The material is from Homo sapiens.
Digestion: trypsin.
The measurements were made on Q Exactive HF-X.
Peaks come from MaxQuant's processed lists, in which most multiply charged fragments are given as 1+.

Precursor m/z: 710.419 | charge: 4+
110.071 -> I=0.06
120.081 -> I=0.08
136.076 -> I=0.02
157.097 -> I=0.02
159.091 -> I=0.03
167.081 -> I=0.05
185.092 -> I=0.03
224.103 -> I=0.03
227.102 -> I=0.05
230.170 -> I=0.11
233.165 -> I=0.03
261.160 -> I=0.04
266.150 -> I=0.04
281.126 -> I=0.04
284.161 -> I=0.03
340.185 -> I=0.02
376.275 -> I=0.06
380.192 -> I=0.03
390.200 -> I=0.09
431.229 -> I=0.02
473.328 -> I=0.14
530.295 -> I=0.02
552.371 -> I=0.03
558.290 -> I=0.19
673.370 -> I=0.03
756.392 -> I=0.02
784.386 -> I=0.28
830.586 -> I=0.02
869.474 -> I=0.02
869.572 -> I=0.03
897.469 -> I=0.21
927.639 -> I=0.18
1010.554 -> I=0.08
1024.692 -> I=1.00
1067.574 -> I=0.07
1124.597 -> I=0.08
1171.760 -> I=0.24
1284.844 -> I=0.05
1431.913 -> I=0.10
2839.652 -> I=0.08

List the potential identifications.
(tmt)-C(cam)PAPELLGGPSVFLFPPK(tmt)PK(tmt) (0.99)

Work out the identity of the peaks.
120.081 imm. F; 157.097 int PS-28; 167.081 int PS-18; 185.092 int PS; 227.102 int PE; 230.170 intact tag; 233.165 int FL-28; 261.160 int FL; 266.150 int PAP; 284.161 int PSV; 340.185 int PEL; 376.275 y1; 390.200 b1; 431.229 int PSVF; 473.328 y2; 530.295 a3; 552.371 int PPK(tmt); 558.290 b3; 756.392 a5; 784.386 b5; 830.586 y3; 869.474 a6; 897.469 b6; 927.639 y4; 1010.554 b7; 1024.692 y5; 1067.574 b8; 1124.597 b9; 1171.760 y6; 1284.844 y7; 1431.913 y8

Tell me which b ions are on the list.
b1, b3, b5, b6, b7, b8 and b9.

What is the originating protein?
Immunoglobulin gamma-1 heavy chain (P0DOX5), residues 231 to 250 (other genes whose proteins hold it: 2).

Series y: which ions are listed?
y1, y2, y3, y4, y5, y6, y7 and y8.

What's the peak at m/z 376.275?
It is y1 at m/z 376.275: the last residue (K), charge 1+.